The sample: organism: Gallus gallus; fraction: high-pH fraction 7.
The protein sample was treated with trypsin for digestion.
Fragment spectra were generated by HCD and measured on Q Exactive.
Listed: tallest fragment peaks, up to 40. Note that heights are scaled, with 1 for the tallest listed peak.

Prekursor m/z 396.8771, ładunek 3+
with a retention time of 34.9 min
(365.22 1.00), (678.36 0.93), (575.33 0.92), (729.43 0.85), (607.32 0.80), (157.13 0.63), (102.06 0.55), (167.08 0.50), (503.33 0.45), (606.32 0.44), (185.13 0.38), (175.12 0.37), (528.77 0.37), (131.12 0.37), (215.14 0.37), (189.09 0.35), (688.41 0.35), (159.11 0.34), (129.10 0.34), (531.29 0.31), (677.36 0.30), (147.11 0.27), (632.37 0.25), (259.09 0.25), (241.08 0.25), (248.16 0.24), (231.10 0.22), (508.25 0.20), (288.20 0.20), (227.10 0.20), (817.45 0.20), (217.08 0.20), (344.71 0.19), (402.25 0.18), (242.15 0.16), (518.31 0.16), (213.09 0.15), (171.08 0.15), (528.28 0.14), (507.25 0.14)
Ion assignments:
y5: 575.33
imm. E: 102.06
y1: 175.12
a2: 215.14
y6: 688.41
y7: 817.45
y6^2: 344.71
y4: 518.31
Possible sequences:
- IEEELGSK[Carbamidomethyl]AR (confidence 0.70)
Observed mass: 1187.609 Da